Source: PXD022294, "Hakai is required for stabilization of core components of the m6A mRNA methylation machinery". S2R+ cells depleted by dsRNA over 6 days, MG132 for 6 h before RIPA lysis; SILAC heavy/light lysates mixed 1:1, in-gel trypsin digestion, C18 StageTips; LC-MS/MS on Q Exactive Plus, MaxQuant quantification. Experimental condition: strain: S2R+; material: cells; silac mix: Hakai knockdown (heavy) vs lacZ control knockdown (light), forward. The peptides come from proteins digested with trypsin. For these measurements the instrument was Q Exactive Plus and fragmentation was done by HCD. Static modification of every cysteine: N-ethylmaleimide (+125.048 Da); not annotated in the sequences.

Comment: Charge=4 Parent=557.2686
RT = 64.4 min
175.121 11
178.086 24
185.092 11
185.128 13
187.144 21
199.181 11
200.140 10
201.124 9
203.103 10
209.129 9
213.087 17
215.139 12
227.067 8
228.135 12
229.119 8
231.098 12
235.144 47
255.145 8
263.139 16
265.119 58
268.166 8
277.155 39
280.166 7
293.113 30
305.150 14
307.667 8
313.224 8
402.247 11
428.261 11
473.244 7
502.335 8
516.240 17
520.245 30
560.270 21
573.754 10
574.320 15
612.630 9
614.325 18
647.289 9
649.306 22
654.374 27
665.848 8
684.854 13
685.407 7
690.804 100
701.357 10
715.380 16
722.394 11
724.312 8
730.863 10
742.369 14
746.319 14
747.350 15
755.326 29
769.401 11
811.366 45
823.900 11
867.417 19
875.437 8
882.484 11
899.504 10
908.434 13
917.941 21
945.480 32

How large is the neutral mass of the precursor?
The value is 2225.045 Da, the product of (m/z − 1.00728) and 4.

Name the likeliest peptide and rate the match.
VYETSYDTGHKPFSPDLNR
Confidence in the match: secure

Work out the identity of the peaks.
175.121 -> y1, 235.144 -> a2, 263.139 -> b2, 307.667 -> y5 2+, 402.247 -> y3, 473.244 -> y8 2+, 614.325 -> y5, 684.854 -> y12 2+, 701.357 -> y6, 742.369 -> y13 2+, 823.900 -> y14 2+, 867.417 -> y15 2+, 917.941 -> y16 2+, 945.480 -> y8